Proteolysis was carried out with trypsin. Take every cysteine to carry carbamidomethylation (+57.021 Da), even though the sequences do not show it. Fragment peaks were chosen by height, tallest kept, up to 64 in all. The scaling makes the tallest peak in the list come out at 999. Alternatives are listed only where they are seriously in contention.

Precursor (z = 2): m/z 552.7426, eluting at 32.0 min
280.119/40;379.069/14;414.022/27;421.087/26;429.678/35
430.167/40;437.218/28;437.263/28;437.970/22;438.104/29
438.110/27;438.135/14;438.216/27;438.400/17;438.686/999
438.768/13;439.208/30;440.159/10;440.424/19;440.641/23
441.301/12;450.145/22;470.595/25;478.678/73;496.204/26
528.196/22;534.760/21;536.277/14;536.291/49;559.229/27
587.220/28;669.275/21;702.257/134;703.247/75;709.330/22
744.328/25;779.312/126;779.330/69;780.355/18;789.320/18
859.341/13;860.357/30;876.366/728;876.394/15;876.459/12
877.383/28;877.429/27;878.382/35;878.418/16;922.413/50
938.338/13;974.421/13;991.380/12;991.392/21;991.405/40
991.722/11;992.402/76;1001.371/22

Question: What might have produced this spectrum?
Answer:
- IDPY(ph)VFDR	99%

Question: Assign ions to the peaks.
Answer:
- y6-H2O++, 429.678
- y3, 437.218
- y6++, 438.686
- internal-PY(ph)V, 440.159
- y7++, 496.204
- y4, 536.277
- internal-PY(ph)VFD, 702.257
- y5, 779.312
- y6-NH3, 859.341
- y6, 876.366
- y7, 991.392